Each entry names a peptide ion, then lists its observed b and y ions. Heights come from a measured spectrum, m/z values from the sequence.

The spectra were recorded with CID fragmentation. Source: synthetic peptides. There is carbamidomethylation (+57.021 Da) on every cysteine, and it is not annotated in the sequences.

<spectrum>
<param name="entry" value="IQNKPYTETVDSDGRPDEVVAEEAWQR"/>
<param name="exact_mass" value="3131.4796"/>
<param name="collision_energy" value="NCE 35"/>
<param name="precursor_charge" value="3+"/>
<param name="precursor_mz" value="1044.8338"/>
<m_z>484.288 560.294 689.337 821.403 845.452 852.913 889.416 922.432 958.953 974.494 979.946 988.485 1023.474 1029.480 1075.542 1080.004 1087.553 1122.543 1144.525 1174.610 1195.049 1216.596 1222.582 1276.580 1287.104 1289.637 1325.107 1389.154 1428.675 1446.176 1491.696 1641.798</m_z>
<rel>2.0 2.0 3.0 29.0 2.0 2.0 2.0 20.0 13.0 2.0 2.0 2.0 4.0 2.0 1.0 7.0 2.0 2.0 3.0 1.0 1.0 10.0 3.0 4.0 2.0 4.0 100.0 5.0 3.0 12.0 6.0 3.0</rel>
<assignment>"b4" "y4" "y5" "y14 2+" "b7" "b15 2+" "y7" "y16 2+" "b17 2+" "b8" "y17 2+" "y8" "b18 2+" "y18 2+" "b9" "y19 2+" "y9" "b20 2+" "y20 2+" "b10" "y21 2+" "y10" "b22 2+" "y22 2+" "b23 2+" "b11" "y23 2+" "y24 2+" "y12" "y25 2+" "b13" "y14"</assignment>
</spectrum>

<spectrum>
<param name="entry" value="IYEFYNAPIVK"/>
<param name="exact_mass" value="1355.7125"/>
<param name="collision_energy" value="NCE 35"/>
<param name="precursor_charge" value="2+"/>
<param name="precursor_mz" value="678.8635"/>
<m_z>246.181 277.155 406.197 456.318 527.355 540.790 553.266 622.322 641.398 716.329 804.461 830.372 901.409 951.530 1080.572 1111.546 1210.614 1243.636</m_z>
<rel>3.0 32.0 25.0 100.0 28.0 9.0 20.0 13.0 47.0 16.0 67.0 12.0 57.0 71.0 80.0 6.0 43.0 5.0</rel>
<assignment>"y2" "b2" "b3" "y4" "y5" "y9 2+" "b4" "y10 2+" "y6" "b5" "y7" "b6" "b7" "y8" "y9" "b9" "b10" "y10"</assignment>
</spectrum>

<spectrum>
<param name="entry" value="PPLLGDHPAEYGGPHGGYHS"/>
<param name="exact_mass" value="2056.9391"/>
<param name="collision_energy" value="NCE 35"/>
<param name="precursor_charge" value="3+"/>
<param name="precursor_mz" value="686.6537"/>
<m_z>243.109 260.611 308.197 329.141 365.698 377.667 406.172 414.224 421.281 434.688 449.743 463.194 478.302 514.264 516.220 520.215 580.741 593.329 595.796 616.260 624.306 652.817 657.274 664.786 701.344 730.388 733.316 754.327 769.873 790.829 798.384 811.348 819.340 826.894 827.441 868.370 875.882 898.478 908.426 932.424 976.956 980.950 1027.521 1031.433 1160.476 1190.584 1231.513 1247.605 1304.627 1328.565</m_z>
<rel>5.9 1.5 7.3 4.4 5.9 8.8 8.8 7.3 10.3 17.6 47.1 8.8 8.8 70.6 35.3 22.1 11.8 58.8 35.3 22.1 30.9 29.4 100.0 95.5 4.4 89.7 38.2 19.1 35.3 5.9 16.2 22.1 27.9 17.6 19.1 44.1 19.1 10.3 83.8 26.5 2.9 50.0 20.6 23.5 13.2 5.9 2.9 4.4 7.3 4.4</rel>
<assignment>"y2" "y5 2+" "b3" "y6 2+" "b7 2+" "y7 2+" "y3" "b8 2+" "b4" "y9 2+" "b9 2+" "y4" "b5" "b10 2+" "y10 2+" "y5" "y11 2+" "b6" "b11 2+" "y12 2+" "b12 2+" "b13 2+" "y6" "y13 2+" "b14 2+" "b7" "y14 2+" "y7" "b15 2+" "y15 2+" "b16 2+" "y8" "y16 2+" "b17 2+" "b8" "y9" "y17 2+" "b9" "b18 2+" "y18 2+" "b19 2+" "y19 2+" "b10" "y10" "y11" "b11" "y12" "b12" "b13" "y13"</assignment>
</spectrum>

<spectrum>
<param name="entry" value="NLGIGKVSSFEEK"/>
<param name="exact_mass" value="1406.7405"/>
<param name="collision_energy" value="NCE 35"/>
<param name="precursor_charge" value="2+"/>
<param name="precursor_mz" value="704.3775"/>
<m_z>276.155 285.156 341.716 385.232 398.240 405.198 413.203 455.261 477.251 505.761 552.266 566.803 583.356 590.814 631.325 639.298 647.356 682.425 726.330 769.457 825.399 856.489 1003.557 1132.600 1261.642</m_z>
<rel>13.0 1.0 2.0 2.0 2.0 7.0 10.0 1.0 2.0 3.0 12.0 3.0 49.0 6.0 4.0 37.0 49.0 64.0 100.0 17.0 98.0 9.0 10.0 22.0 15.0</rel>
<assignment>"y2" "b3" "b7 2+" "b8 2+" "b4" "y3" "y7 2+" "b5" "y8 2+" "y9 2+" "y4" "b11 2+" "b6" "y11 2+" "b12 2+" "y5" "y12 2+" "b7" "y6" "b8" "y7" "b9" "b10" "b11" "b12"</assignment>
</spectrum>

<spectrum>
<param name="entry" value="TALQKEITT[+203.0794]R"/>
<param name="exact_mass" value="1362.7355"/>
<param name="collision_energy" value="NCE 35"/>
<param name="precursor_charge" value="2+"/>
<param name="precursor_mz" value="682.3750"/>
<m_z>286.176 336.190 414.235 443.256 475.761 479.246 539.791 542.330 595.319 596.333 631.851 671.372 693.378 784.456 822.420 885.504 950.515 1078.574 1189.631 1191.658</m_z>
<rel>33.0 1.0 31.0 1.0 3.0 15.0 16.0 15.0 1.0 38.0 3.0 29.0 35.0 28.0 100.0 12.0 59.0 19.0 2.0 6.0</rel>
<assignment>"b3" "b6 2+" "b4" "b8 2+" "y6 2+" "y2" "y7 2+" "b5" "b9 2+" "y8 2+" "y9 2+" "b6" "y4" "b7" "y5" "b8" "y6" "y7" "b9" "y8"</assignment>
</spectrum>

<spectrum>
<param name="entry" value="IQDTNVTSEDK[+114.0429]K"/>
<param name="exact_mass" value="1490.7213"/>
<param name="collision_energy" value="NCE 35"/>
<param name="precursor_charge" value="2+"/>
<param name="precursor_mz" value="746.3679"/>
<m_z>242.150 357.177 389.251 458.225 504.278 517.759 568.283 572.267 625.797 633.320 671.336 673.315 689.826 720.352 772.384 821.400 859.416 920.468 988.458 1034.511 1103.485 1135.559 1250.586 1345.623</m_z>
<rel>12.0 11.0 54.0 6.0 14.0 1.0 2.0 5.0 12.0 13.0 25.0 2.0 21.0 42.0 6.0 100.0 4.0 25.0 5.0 22.0 33.0 21.0 66.0 8.0</rel>
<assignment>"b2" "b3" "y2" "b4" "y3" "y8 2+" "y9 2+" "b5" "y10 2+" "y4" "b6" "b11 2+" "y11 2+" "y5" "b7" "y6" "b8" "y7" "b9" "y8" "b10" "y9" "y10" "b11"</assignment>
</spectrum>

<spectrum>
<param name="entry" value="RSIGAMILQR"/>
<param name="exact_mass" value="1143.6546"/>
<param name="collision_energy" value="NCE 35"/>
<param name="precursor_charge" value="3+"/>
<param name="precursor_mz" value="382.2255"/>
<m_z>175.119 207.627 208.634 243.145 244.140 265.176 303.178 308.665 330.697 357.224 365.207 366.215 394.726 414.246 416.262 421.749 451.268 485.283 494.784 529.346 616.324 660.386 729.408</m_z>
<rel>14.0 3.0 10.0 2.0 1.0 28.0 31.0 15.0 12.0 4.0 100.0 15.0 1.0 4.0 98.0 33.0 8.0 33.0 3.0 31.0 48.0 2.0 11.0</rel>
<assignment>"y1" "b4 2+" "y3 2+" "b5 2+" "b2" "y4 2+" "y2" "b6 2+" "y5 2+" "b3" "b7 2+" "y6 2+" "y7 2+" "b4" "y3" "b8 2+" "y8 2+" "b5" "y9 2+" "y4" "b6" "y5" "b7"</assignment>
</spectrum>

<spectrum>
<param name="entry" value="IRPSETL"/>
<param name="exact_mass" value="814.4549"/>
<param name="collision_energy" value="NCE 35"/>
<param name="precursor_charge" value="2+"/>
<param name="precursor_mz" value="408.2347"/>
<m_z>132.102 227.642 233.150 270.192 342.687 362.192 454.277 546.277 583.320 684.367 702.378</m_z>
<rel>13.1 2.4 20.2 73.8 29.8 1.2 4.8 100.0 32.2 57.1 1.2</rel>
<assignment>"y1" "b4 2+" "y2" "b2" "b6 2+" "y3" "b4" "y5" "b5" "b6" "y6"</assignment>
</spectrum>

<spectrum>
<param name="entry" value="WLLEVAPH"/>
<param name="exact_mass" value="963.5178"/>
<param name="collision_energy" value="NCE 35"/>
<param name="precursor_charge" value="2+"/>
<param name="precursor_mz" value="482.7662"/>
<m_z>156.077 253.130 276.642 300.171 324.167 413.255 423.235 542.297 552.278 641.366 665.362 712.403 778.446</m_z>
<rel>4.0 8.0 3.0 46.0 17.0 13.0 17.0 8.0 23.0 8.0 100.0 4.0 4.0</rel>
<assignment>"y1" "y2" "y5 2+" "b2" "y3" "b3" "y4" "b4" "y5" "b5" "y6" "b6" "y7"</assignment>
</spectrum>

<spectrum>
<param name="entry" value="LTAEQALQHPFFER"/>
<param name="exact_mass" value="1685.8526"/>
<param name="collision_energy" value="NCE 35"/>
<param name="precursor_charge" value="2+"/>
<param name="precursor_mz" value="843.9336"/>
<m_z>304.162 415.219 451.230 543.277 598.298 614.314 636.828 692.356 695.351 701.349 727.398 736.868 787.392 832.410 855.457 960.469 992.516 1073.553 1089.569 1144.590 1236.637 1272.648 1383.706 1401.691 1472.728 1512.748</m_z>
<rel>2.0 3.0 5.0 2.0 7.0 7.0 6.0 6.0 100.0 4.0 8.0 21.0 8.0 61.0 5.0 39.0 48.0 30.0 2.0 24.0 5.0 8.0 5.0 1.0 1.0 7.0</rel>
<assignment>"y2" "b4" "y3" "b5" "y4" "b6" "y10 2+" "b12 2+" "y5" "y11 2+" "b7" "y12 2+" "y13 2+" "y6" "b8" "y7" "b9" "y8" "b10" "y9" "b11" "y10" "b12" "y11" "y12" "b13"</assignment>
</spectrum>

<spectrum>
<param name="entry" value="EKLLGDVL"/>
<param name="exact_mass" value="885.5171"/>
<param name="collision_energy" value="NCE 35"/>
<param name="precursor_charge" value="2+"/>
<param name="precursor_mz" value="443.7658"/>
<m_z>132.102 231.170 242.660 271.171 346.197 371.229 378.219 379.245 403.219 484.313 516.303 541.334 629.387 656.361 755.430</m_z>
<rel>42.5 47.5 5.0 5.0 10.0 17.5 30.0 10.0 100.0 22.5 35.0 2.5 17.5 12.5 50.0</rel>
<assignment>"y1" "y2" "b4 2+" "b5 2+" "y3" "b3" "b7 2+" "y7 2+" "y4" "b4" "y5" "b5" "y6" "b6" "b7"</assignment>
</spectrum>

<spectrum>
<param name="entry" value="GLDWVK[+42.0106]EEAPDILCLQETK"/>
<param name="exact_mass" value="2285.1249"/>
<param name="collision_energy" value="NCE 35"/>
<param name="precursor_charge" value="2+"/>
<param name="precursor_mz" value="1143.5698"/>
<m_z>377.203 472.219 505.262 571.287 618.346 641.801 741.393 778.376 858.430 870.436 891.460 955.472 999.478 1001.004 1004.544 1070.515 1119.571 1216.624 1282.595 1287.661 1395.679 1416.704 1508.763 1545.746 1668.794 1715.852 1781.878 1814.920 1909.936</m_z>
<rel>2.0 1.0 3.0 5.0 4.0 1.0 6.0 15.0 2.0 7.0 15.0 2.0 13.0 9.0 4.0 41.0 2.0 100.0 1.0 33.0 8.0 18.0 8.0 16.0 2.0 13.0 3.0 2.0 3.0</rel>
<assignment>"y3" "b4" "y4" "b5" "y5" "b11 2+" "b6" "y6" "y14 2+" "b7" "y7" "b16 2+" "b8" "y16 2+" "y8" "b9" "y9" "y10" "b11" "y11" "b12" "y12" "b13" "y13" "b14" "y14" "b15" "y15" "b16"</assignment>
</spectrum>